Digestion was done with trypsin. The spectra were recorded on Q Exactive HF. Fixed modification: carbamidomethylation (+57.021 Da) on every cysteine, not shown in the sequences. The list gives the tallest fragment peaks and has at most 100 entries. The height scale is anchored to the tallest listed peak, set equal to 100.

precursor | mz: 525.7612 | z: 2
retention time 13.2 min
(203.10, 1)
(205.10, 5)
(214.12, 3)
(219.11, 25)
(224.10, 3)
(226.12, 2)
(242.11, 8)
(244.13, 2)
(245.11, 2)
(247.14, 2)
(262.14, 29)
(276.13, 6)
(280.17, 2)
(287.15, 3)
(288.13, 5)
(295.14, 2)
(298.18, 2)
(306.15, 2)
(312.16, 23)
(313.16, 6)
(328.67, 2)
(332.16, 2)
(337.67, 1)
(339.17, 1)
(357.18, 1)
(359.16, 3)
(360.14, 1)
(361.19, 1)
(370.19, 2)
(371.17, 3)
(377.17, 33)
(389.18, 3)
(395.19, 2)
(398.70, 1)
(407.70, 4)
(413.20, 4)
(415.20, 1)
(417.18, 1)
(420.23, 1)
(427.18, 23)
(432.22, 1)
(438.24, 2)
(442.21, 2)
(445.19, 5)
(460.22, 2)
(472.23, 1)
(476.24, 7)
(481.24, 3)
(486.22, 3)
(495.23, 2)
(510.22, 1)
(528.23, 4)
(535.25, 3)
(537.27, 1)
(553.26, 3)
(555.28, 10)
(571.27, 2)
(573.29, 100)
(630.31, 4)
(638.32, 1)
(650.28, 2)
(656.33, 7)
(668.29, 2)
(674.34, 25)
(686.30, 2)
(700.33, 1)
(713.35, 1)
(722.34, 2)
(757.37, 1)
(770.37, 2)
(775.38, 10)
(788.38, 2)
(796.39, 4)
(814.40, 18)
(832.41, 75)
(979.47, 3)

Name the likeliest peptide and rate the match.
  AFGTTPVDDK	secure, 99%

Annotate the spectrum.
mz,ion
262.14,y2
377.17,y3
476.24,y4
573.29,y5
287.15,y5²⁺
674.34,y6
337.67,y6²⁺
775.38,y7
832.41,y8
979.47,y9
219.11,b2
276.13,b3
244.13,y2-H2O
245.11,y2-NH3
359.16,y3-H2O
360.14,y3-NH3
555.28,y5-H2O
328.67,y6-H2O²⁺
757.37,y7-H2O
814.40,y8-H2O
407.70,y8-H2O²⁺
481.24,y9-H2O²⁺
460.22,b5-H2O
203.10,int TT
205.10,int FG
280.17,int TPV-H2O
288.13,int FGT-H2O
298.18,int TPV
306.15,int FGT
312.16,int PVD
357.18,int GTTP
413.20,int TPVD
427.18,int PVDD

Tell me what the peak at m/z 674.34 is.
For m/z 674.34, the assignment is y6: the last 6 residues (TPVDDK), charge 1+.